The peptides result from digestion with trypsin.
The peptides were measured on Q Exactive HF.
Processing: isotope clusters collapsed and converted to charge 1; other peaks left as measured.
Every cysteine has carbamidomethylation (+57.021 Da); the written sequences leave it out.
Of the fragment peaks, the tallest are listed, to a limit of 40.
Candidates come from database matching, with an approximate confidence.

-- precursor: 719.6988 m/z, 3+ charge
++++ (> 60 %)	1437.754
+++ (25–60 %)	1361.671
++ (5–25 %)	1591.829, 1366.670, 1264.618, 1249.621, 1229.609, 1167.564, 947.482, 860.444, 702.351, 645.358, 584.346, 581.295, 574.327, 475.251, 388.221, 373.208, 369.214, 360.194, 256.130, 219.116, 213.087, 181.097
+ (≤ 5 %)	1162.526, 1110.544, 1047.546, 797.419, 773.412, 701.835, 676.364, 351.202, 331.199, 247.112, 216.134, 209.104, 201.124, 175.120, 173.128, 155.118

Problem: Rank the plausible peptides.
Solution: SKPASIPDPPGYSSQAVSGPSK
How sure: 99%

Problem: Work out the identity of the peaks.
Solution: [(331.199, "y3"), (388.221, "y4"), (475.251, "y5"), (645.358, "y7"), (773.412, "y8"), (860.444, "y9"), (947.482, "y10"), (1110.544, "y11"), (1167.564, "y12"), (1264.618, "y13"), (1361.671, "y14"), (216.134, "b2"), (584.346, "b6"), (1047.546, "b11"), (1366.670, "b14-H2O"), (256.130, "internal PAS"), (369.214, "internal PASI"), (581.295, "internal PASIPD")]

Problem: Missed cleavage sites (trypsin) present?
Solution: No missed cleavages.

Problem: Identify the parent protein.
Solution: ER membrane protein complex subunit 4 (SMACR_07170, A0A8S8ZTP7), residues 41 to 62.

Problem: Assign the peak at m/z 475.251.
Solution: The identity of the m/z 475.251 peak is y5: the last 5 residues (SGPSK), charge 1+.

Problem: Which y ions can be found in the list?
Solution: y3, y4, y5, y7, y8, y9, y10, y11, y12, y13 and y14.